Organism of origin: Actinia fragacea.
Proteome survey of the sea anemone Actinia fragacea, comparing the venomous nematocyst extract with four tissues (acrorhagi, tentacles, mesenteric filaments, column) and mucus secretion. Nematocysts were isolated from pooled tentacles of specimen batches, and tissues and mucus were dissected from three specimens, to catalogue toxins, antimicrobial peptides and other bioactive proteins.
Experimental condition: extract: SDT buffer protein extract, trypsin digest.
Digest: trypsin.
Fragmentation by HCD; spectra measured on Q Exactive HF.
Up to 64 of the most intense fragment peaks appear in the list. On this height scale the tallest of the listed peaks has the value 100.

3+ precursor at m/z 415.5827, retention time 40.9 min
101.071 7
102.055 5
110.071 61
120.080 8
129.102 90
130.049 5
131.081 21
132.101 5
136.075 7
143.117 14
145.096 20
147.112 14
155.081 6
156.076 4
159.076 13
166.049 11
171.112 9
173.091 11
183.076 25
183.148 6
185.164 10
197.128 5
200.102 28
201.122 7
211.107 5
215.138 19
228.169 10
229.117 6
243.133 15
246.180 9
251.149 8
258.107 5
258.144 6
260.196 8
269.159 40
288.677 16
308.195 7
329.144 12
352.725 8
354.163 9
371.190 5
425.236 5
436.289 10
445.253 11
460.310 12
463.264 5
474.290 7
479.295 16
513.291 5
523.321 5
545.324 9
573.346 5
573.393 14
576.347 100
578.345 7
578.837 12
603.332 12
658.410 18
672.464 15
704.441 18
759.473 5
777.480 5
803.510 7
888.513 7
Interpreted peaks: y1 +L 132.10; y2 +H 269.16; y4 +PI 479.30; y5 +P 576.35; y5^2 288.68; y6 +K 704.44; y6^2 352.73; y7 +V 803.51; y9^2 +EL 523.32; b2 +AQ 200.10; b3 +E 329.14; y2-H2O 251.15; y10-H2O^2 578.35; y10-NH3^2 578.84; b2-NH3 183.08; internal EL-CO 215.14; internal VK 228.17; internal EL 243.13; internal QE 258.11; internal PPI 308.20; internal QEL 371.19; internal KPPI 436.29; internal PPIH 445.25; immonium Q 101.07; immonium E 102.06; immonium H 110.07
Putative IDs:
1) AQELVKPPIHL (99%)
Modifications: none
Theoretical neutral mass: 1243.7289 Da
Mass error: -2.1 ppm
Backbone bonds with an ion: 8 of 10
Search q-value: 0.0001
From protein: Oligomycin sensitivity conferral protein (LOC116305289, A0A6P8IVB4)
Neutral mass: 1243.726 Da
Peptide ends: one end was not made by the enzyme
Residues the ladder does not order: A1-Q2, P8-I9